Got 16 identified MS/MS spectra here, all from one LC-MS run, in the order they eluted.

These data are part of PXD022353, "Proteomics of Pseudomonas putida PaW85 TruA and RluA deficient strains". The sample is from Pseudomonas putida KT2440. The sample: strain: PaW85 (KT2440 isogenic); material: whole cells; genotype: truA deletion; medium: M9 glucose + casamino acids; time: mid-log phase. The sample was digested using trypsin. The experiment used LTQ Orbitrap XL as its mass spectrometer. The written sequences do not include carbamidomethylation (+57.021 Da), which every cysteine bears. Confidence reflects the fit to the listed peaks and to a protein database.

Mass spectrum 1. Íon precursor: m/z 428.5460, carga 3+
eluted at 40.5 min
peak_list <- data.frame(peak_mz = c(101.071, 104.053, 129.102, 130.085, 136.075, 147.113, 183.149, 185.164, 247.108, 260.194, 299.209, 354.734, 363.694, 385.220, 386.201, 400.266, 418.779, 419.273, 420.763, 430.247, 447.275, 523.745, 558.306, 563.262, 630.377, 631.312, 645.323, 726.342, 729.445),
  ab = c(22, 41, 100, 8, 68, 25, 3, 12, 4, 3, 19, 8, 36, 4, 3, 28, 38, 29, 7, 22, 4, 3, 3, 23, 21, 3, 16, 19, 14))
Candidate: KAVMQYCQQK, confident, 99%
Marked peaks: 101.071 immonium Q | 104.053 immonium M | 129.102 y(1)-H2O+ | 130.085 y(1)-NH3+ | 136.075 immonium Y | 147.113 y(1)+ | 299.209 b(3)+ | 385.220 y(3)-H2O+ | 386.201 y(3)-NH3+ | 430.247 b(4)+ | 558.306 b(5)+ | 563.262 y(4)+

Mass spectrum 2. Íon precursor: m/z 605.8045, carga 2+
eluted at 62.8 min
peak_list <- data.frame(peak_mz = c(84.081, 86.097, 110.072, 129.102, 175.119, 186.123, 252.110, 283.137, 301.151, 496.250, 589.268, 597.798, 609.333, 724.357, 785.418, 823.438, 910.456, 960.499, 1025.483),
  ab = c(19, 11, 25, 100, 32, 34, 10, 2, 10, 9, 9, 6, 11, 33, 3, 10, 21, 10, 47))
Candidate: GKDSVDLYASR, confident, 99%
Marked peaks: 84.081 immonium K-NH3 | 86.097 immonium L/I | 175.119 y(1)+ | 186.123 b(2)+ | 283.137 b(3)-H2O+ | 301.151 b(3)+ | 496.250 y(4)+ | 609.333 y(5)+ | 724.357 y(6)+ | 823.438 y(7)+ | 910.456 y(8)+ | 1025.483 y(9)+

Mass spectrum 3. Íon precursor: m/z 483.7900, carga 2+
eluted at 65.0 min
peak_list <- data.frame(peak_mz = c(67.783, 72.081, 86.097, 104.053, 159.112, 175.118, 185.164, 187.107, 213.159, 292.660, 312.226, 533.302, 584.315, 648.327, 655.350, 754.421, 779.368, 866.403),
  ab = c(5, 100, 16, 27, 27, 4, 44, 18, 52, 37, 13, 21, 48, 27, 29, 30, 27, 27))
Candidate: VLVAPPQSR, confident, 99%
Marked peaks: 72.081 immonium V | 86.097 immonium L/I | 175.118 y(1)+ | 185.164 a(2)+ | 213.159 b(2)+ | 292.660 y(5)++ | 312.226 b(3)+ | 584.315 y(5)+ | 655.350 y(6)+ | 754.421 y(7)+
Probably co-isolated: VSMDSSAIR (2+), giving 187.107 b(2)+ | 533.302 y(5)+ | 648.327 y(6)+ | 779.368 y(7)+ | 866.403 y(8)+

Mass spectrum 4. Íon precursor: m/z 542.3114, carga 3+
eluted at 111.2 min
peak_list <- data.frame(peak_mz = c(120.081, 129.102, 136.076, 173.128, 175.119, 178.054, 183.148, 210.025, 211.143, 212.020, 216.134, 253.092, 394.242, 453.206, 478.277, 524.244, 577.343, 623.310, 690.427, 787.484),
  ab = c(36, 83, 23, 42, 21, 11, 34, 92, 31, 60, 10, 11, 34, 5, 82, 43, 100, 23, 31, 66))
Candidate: SLDHAVSKPLVFVGR, confident, 99%
Marked peaks: 120.081 immonium F | 173.128 a(2)+ | 175.119 y(1)+ | 183.148 int. PL-CO | 211.143 int. PL | 216.134 int. SK | 253.092 int. DH | 394.242 y(7)++ | 453.206 b(4)+ | 478.277 y(4)+ | 524.244 b(5)+ | 577.343 y(5)+ | 623.310 b(6)+ | 690.427 y(6)+ | 787.484 y(7)+

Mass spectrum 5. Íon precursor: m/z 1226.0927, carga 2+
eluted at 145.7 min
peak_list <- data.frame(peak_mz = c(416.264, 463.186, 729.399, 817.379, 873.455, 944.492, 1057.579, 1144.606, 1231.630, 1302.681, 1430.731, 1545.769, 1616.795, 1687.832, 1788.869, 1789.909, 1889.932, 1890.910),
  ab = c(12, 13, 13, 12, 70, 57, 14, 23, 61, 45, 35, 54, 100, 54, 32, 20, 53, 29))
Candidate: TMTEVTTAADQASSLAGSGQQGLAR, confident, 99%
Marked peaks: 416.264 y(4)+ | 463.186 b(4)+ | 729.399 y(7)+ | 817.379 b(8)-H2O+ | 873.455 y(9)+ | 944.492 y(10)+ | 1057.579 y(11)+ | 1144.606 y(12)+ | 1231.630 y(13)+ | 1302.681 y(14)+ | 1430.731 y(15)+ | 1545.769 y(16)+ | 1616.795 y(17)+ | 1687.832 y(18)+ | 1788.869 y(19)+ | 1889.932 y(20)+

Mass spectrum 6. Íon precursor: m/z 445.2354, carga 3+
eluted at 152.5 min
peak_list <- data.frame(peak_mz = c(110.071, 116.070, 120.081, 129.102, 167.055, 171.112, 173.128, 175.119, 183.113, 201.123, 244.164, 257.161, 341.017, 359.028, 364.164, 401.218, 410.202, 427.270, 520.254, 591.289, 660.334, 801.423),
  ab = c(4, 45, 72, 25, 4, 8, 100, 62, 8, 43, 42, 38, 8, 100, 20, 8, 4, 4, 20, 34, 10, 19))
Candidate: SIAGGFPLAGVCGK, probable, 90%
Marked peaks: 120.081 immonium F | 129.102 y(1)-H2O+ | 173.128 a(2)+ | 183.113 b(2)-H2O+ | 201.123 b(2)+ | 244.164 a(3)+ | 364.164 y(3)+ | 401.218 y(8)++ | 520.254 y(5)+ | 591.289 y(6)+ | 801.423 y(8)+

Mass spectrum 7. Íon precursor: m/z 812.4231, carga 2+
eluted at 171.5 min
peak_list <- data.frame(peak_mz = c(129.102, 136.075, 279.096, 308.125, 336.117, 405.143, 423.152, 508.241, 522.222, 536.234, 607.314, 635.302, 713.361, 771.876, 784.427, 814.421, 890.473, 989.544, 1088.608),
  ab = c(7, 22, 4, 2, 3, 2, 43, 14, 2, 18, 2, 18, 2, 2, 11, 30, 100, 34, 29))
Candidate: SGYDIVVPSNNFLAK, probable, 90%
Marked peaks: 129.102 y(1)-H2O+ | 136.075 immonium Y | 279.096 int. YD | 308.125 b(3)+ | 336.117 int. GYD | 405.143 b(4)-H2O+ | 423.152 b(4)+ | 508.241 a(5)+ | 536.234 b(5)+ | 635.302 b(6)+ | 890.473 y(8)+ | 989.544 y(9)+ | 1088.608 y(10)+

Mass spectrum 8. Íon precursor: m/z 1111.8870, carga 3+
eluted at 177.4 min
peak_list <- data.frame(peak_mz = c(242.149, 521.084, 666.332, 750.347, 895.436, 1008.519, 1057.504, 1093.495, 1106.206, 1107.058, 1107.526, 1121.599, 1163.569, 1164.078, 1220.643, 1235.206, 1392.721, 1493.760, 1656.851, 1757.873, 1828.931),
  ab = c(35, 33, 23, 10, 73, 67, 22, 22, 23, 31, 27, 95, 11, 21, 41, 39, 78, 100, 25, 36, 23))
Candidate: IQADNAHLDDKQGVATYTGDVIITQGSMMIK, probable, 90%
Marked peaks: 242.149 b(2)+ | 666.332 y(6)+ | 750.347 b(7)+ | 895.436 y(8)+ | 1008.519 y(9)+ | 1057.504 b(20)++ | 1093.495 b(10)+ | 1106.206 prec-NH3+++ | 1121.599 y(10)+ | 1163.569 b(22)++ | 1164.078 b(22)++ iso1 | 1392.721 y(13)+ | 1493.760 y(14)+ | 1656.851 y(15)+ | 1757.873 y(16)+ | 1828.931 y(17)+

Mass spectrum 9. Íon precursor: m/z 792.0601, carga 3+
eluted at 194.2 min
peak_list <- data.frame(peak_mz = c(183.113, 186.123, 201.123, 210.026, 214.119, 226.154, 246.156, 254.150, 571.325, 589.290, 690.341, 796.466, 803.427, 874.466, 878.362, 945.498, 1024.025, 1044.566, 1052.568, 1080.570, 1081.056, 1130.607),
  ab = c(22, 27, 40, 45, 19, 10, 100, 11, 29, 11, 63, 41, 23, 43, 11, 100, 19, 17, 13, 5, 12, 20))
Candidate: VTAWGSEM[+15.9949]PLNQVAAITVEDAR, probable, 90%
Marked peaks: 183.113 b(2)-H2O+ | 201.123 b(2)+ | 246.156 y(2)+ | 254.150 b(3)-H2O+ | 589.290 y(5)+ | 690.341 y(6)+ | 803.427 y(7)+ | 874.466 y(8)+ | 878.362 b(8)+ | 945.498 y(9)+ | 1044.566 y(10)+

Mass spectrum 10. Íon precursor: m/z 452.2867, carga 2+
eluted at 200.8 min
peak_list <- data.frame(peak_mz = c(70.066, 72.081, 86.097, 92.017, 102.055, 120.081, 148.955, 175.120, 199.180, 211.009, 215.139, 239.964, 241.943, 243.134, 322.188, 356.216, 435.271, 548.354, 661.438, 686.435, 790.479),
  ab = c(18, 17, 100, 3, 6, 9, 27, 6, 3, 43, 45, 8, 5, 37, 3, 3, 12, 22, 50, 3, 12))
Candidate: LELLLFR, confident, 99%
Marked peaks: 86.097 immonium L/I | 102.055 immonium E | 120.081 immonium F | 175.120 y(1)+ | 215.139 a(2)+ | 243.134 b(2)+ | 322.188 y(2)+ | 356.216 b(3)+ | 435.271 y(3)+ | 548.354 y(4)+ | 661.438 y(5)+ | 790.479 y(6)+

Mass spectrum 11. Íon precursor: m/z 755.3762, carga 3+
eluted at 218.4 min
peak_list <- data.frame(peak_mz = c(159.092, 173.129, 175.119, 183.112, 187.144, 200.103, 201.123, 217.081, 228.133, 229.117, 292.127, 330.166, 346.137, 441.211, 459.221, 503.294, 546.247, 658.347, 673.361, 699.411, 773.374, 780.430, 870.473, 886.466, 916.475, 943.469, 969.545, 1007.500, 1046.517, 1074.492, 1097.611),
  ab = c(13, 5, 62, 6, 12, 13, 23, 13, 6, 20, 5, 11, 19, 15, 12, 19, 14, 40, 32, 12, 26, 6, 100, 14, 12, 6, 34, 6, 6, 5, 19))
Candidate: [-17.0265]-QFSLSESELYQVNGPVNLTR, probable, 90%
Marked peaks: 173.129 int. SL-CO | 175.119 y(1)+ | 183.112 int. SL-H2O | 201.123 int. SL | 217.081 int. SE | 228.133 int. QV | 292.127 int. YQ | 330.166 int. LSE | 346.137 b(3)+ | 441.211 b(4)-H2O+ | 459.221 b(4)+ | 503.294 y(4)+ | 546.247 b(5)+ | 699.411 y(6)+ | 870.473 y(8)+ | 969.545 y(9)+ | 1097.611 y(10)+

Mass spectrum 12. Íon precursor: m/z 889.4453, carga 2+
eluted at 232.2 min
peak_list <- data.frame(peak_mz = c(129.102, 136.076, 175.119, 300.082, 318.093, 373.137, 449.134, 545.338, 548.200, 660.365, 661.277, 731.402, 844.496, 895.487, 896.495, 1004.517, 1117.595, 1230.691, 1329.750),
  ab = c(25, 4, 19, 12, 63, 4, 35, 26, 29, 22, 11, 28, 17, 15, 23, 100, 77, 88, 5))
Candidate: DSDMVLLCLADTAVVR, confident, 99%
Marked peaks: 175.119 y(1)+ | 300.082 b(3)-H2O+ | 318.093 b(3)+ | 449.134 b(4)+ | 545.338 y(5)+ | 548.200 b(5)+ | 660.365 y(6)+ | 661.277 b(6)+ | 731.402 y(7)+ | 844.496 y(8)+ | 1004.517 y(9)+ | 1117.595 y(10)+ | 1230.691 y(11)+ | 1329.750 y(12)+

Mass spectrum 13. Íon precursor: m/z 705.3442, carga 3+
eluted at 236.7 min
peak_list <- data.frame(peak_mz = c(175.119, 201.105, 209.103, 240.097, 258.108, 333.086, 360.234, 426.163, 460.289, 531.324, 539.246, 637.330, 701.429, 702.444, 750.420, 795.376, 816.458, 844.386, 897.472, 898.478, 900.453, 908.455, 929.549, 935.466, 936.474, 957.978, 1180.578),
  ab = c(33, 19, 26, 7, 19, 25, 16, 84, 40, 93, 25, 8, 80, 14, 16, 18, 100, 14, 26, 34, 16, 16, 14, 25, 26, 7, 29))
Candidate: [-17.0265]-QGAEGLCGDLSNLDGLAATIR, probable, 90%
Marked peaks: 175.119 y(1)+ | 240.097 b(3)+ | 258.108 int. GAE | 333.086 int. CGD | 426.163 b(5)+ | 460.289 y(4)+ | 531.324 y(5)+ | 539.246 b(6)+ | 701.429 y(7)+ | 816.458 y(8)+ | 929.549 y(9)+

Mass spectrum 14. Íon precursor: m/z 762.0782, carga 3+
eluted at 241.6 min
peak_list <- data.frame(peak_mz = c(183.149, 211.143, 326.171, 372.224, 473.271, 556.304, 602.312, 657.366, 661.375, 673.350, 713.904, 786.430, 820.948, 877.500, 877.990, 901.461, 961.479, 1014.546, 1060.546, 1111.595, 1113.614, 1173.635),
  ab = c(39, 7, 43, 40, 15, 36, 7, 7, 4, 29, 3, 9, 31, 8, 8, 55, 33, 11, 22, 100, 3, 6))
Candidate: VMGIFLGQDVIPIDLAETPQK, confident, 99%
Marked peaks: 183.149 int. IP-CO | 211.143 int. IP | 326.171 int. PID | 372.224 y(3)+ | 473.271 y(4)+ | 556.304 y(10)++ | 602.312 y(5)+ | 661.375 b(6)+ | 673.350 y(6)+ | 786.430 y(7)+ | 901.461 y(8)+ | 961.479 b(9)+ | 1014.546 y(9)+ | 1060.546 b(10)+ | 1111.595 y(10)+ | 1173.635 b(11)+

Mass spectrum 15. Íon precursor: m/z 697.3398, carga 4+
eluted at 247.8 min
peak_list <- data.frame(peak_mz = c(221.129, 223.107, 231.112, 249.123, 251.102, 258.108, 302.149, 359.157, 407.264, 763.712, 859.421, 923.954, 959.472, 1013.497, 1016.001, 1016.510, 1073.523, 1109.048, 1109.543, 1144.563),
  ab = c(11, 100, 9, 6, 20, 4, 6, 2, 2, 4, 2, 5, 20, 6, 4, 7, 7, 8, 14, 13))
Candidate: SYFTAADIAEFDKWKTQFDDFLK, probable, 90%
Marked peaks: 221.129 int. FT-CO | 223.107 a(2)+ | 231.112 int. FT-H2O | 249.123 int. FT | 251.102 b(2)+ | 258.108 int. AAD | 359.157 int. TAAD | 407.264 y(3)+ | 859.421 y(13)++ | 923.954 y(14)++ | 959.472 y(15)++ | 1013.497 y(8)+ | 1016.001 y(16)++ | 1016.510 y(16)++ iso1 | 1073.523 y(17)++ | 1109.048 y(18)++ | 1109.543 y(18)++ iso1 | 1144.563 y(19)++

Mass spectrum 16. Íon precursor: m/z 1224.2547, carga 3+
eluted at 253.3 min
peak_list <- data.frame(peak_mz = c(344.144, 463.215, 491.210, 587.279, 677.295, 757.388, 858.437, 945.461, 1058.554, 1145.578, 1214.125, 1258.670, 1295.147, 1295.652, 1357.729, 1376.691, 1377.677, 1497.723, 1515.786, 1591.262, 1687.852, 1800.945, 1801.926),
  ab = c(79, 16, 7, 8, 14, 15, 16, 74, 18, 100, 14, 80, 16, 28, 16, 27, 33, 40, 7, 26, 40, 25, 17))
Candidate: VEDFWNQYYFGANHVLGDSAVLSLSTGLNYYK, confident, 99%
Marked peaks: 344.144 b(3)+ | 463.215 a(4)+ | 491.210 b(4)+ | 587.279 y(4)+ | 677.295 b(5)+ | 757.388 y(6)+ | 858.437 y(7)+ | 945.461 y(8)+ | 1058.554 y(9)+ | 1145.578 y(10)+ | 1258.670 y(11)+ | 1295.147 y(24)++ | 1295.652 y(24)++ iso1 | 1357.729 y(12)+ | 1376.691 y(25)++ | 1497.723 y(27)++ | 1515.786 y(14)+ | 1591.262 b(29)-NH3++ | 1687.852 y(16)+ | 1800.945 y(17)+